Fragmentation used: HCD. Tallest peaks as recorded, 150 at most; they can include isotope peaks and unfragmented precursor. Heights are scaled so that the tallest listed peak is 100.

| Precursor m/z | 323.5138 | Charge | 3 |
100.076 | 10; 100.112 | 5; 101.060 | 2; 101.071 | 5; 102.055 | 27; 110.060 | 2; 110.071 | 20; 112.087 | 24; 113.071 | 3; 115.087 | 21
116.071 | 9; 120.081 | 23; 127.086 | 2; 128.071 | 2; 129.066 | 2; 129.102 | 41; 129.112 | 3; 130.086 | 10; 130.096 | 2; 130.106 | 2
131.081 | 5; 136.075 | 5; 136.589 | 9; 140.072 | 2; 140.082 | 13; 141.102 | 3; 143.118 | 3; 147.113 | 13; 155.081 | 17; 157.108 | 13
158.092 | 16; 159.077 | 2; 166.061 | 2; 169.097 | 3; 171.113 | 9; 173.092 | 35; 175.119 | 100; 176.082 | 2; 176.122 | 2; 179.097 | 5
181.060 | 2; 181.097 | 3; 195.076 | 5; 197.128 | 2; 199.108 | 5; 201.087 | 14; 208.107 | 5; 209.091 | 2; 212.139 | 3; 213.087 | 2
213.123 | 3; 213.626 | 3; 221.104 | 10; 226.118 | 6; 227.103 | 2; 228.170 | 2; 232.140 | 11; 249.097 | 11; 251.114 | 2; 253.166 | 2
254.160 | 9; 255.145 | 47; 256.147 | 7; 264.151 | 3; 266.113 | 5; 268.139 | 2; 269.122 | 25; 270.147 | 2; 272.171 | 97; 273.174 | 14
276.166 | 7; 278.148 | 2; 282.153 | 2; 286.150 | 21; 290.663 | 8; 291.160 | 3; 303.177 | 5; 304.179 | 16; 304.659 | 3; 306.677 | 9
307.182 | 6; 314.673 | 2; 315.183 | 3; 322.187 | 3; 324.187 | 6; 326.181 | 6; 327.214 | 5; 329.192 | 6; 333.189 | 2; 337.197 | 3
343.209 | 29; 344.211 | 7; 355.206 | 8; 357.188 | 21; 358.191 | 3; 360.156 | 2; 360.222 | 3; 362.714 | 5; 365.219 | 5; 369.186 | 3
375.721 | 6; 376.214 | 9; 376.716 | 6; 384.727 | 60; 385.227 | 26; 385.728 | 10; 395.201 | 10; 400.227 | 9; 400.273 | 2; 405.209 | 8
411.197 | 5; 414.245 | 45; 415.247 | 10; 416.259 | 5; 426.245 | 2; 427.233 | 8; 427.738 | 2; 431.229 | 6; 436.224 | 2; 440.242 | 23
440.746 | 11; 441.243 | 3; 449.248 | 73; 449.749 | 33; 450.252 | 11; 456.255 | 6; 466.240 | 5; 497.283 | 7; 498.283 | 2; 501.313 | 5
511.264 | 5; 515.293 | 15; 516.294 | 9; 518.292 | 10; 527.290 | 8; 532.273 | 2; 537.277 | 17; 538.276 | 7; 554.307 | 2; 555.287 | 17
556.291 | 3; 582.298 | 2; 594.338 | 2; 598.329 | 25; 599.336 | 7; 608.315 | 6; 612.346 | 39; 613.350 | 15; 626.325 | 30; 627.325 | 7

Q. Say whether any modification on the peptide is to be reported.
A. No, nothing to report.

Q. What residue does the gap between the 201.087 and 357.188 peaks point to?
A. A gap of 156.101 fits arginine (R), residue mass 156.101.

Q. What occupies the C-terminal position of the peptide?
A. Arginine, R.

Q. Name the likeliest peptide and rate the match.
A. {"AERPTAAPR": "99%"}

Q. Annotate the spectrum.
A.
102.055 → imm(E)
112.087 → imm(R-NH3)
129.112 → imm(R)
136.589 → y2^2+
141.102 → int AP-CO
157.108 → y1-H2O
158.092 → y1-NH3
169.097 → int AP
171.113 → int PT-CO
173.092 → a2
175.119 → y1
176.122 → y1 13C
179.097 → b3^2+
181.097 → int PT-H2O
199.108 → int PT
201.087 → b2
254.160 → y2-H2O
255.145 → y2-NH3
256.147 → y2-NH3 13C
268.139 → int ER-H2O
272.171 → y2
273.174 → y2 13C
278.148 → b5^2+
286.150 → int ER
304.659 → b6-H2O^2+
306.677 → y6^2+
326.181 → y3-NH3
329.192 → a3
337.197 → int RPT-H2O
343.209 → y3
344.211 → y3 13C
355.206 → int RPT
357.188 → b3
358.191 → b3 13C
375.721 → y7-H2O^2+
376.214 → y7-NH3^2+
376.716 → y7-NH3^2+ 13C
384.727 → y7^2+
385.227 → y7^2+ 13C
385.728 → y7^2+ 13C2
414.245 → y4
415.247 → y4 13C
426.245 → int RPTA
440.242 → y8-H2O^2+
440.746 → y8-H2O^2+ 13C
449.248 → y8^2+
449.749 → y8^2+ 13C
450.252 → y8^2+ 13C2
497.283 → y5-H2O
498.283 → y5-H2O 13C
515.293 → y5
516.294 → y5 13C
527.290 → a5
537.277 → b5-H2O
538.276 → b5-H2O 13C
555.287 → b5
556.291 → b5 13C
594.338 → y6-H2O
598.329 → a6
599.336 → a6 13C
608.315 → b6-H2O
612.346 → y6
613.350 → y6 13C
626.325 → b6
627.325 → b6 13C

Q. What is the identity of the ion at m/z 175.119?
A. For m/z 175.119, the assignment is y1: the last residue (R), charge 1+.